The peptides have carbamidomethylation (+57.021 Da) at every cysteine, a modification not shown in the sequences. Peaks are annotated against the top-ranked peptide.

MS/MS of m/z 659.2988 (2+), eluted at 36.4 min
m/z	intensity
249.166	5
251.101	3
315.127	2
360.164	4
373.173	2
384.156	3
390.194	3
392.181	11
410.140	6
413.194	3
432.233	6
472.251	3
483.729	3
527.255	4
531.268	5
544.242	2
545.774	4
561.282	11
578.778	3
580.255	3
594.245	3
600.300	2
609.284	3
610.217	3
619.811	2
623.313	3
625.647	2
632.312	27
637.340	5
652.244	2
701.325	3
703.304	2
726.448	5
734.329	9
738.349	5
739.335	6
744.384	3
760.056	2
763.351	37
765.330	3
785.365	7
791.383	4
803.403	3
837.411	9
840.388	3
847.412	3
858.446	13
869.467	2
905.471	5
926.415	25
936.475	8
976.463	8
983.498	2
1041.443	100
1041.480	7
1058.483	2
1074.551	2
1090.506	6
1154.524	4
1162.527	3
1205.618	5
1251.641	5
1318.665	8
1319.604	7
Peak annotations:
1041.443	y8
763.351	y6
632.312	y5
926.415	y7
392.181	b3
432.233	y3
1154.524	y9
373.173	y6-H2O^2+
Best match: YIDYMAEWAR (prob. 99%)
Molecular formula: C61H84N14O17S
Matched intensity: 47%
Bond coverage: 6 of 9
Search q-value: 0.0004
Protein's organism: Escherichia coli
Observed mass: 1316.583 Da
Cleavage: one end was not made by the enzyme
Order not shown by the fragments: A6-E7, W8-R10

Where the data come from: The study's record names Saccharomyces cerevisiae and Escherichia coli str. K-12 substr. W3110. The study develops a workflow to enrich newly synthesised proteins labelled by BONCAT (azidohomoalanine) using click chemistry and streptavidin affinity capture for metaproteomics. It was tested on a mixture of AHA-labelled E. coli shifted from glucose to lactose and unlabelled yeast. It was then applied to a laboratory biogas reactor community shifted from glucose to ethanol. The proteins underwent trypsin digestion. Spectrometer: Bruker Daltonics timsTOF series.